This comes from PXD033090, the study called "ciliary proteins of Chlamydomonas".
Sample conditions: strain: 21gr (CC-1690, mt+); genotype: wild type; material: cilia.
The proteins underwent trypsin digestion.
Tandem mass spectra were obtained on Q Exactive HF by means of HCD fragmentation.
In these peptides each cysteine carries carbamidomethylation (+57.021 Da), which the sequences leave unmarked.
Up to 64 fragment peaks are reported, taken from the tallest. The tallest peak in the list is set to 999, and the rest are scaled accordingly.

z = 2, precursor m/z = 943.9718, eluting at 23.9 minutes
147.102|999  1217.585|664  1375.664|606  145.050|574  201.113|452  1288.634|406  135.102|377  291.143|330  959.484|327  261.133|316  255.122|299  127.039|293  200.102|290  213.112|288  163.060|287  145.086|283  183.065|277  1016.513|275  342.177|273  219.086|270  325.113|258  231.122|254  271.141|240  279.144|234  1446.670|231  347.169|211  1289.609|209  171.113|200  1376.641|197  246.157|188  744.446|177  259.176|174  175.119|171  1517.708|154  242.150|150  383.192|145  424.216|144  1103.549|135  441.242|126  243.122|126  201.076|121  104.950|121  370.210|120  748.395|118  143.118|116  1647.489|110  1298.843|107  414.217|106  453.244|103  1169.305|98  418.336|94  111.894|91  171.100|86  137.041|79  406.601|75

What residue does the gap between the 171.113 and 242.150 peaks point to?
Taking the difference yields 71.037, in agreement with alanine (A), residue mass 71.037.

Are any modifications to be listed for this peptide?
None to report.

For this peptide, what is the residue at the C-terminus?
It is arginine (R).

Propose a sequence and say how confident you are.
{"VAAQAASAGGSGPGGGSGSLTAR": "99%"}

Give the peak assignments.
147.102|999 [?]  1217.585|664 [y15]  1375.664|606 [y17]  145.050|574 [?]  201.113|452 [?]  1288.634|406 [y16]  135.102|377 [?]  291.143|330 [?]  959.484|327 [y11]  261.133|316 [?]  255.122|299 [?]  127.039|293 [?]  200.102|290 [?]  213.112|288 [?]  163.060|287 [?]  145.086|283 [?]  183.065|277 [?]  1016.513|275 [y12]  342.177|273 [AAQA internal]  219.086|270 [?]  325.113|258 [?]  231.122|254 [?]  271.141|240 [AAQ internal]  279.144|234 [?]  1446.670|231 [?]  347.169|211 [?]  1289.609|209 [?]  171.113|200 [b2]  1376.641|197 [?]  246.157|188 [y2]  744.446|177 [?]  259.176|174 [?]  175.119|171 [y1]  1517.708|154 [y19]  242.150|150 [b3]  383.192|145 [?]  424.216|144 [b5-NH3]  1103.549|135 [y13]  441.242|126 [b5]  243.122|126 [?]  201.076|121 [?]  104.950|121 [?]  370.210|120 [b4]  748.395|118 [y8]  143.118|116 [a2]  1647.489|110 [?]  1298.843|107 [?]  414.217|106 [?]  453.244|103 [?]  1169.305|98 [?]  418.336|94 [?]  111.894|91 [?]  171.100|86 [?]  137.041|79 [?]  406.601|75 [?]

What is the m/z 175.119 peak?
m/z 175.119 is y1: the last residue (R), charge 1+.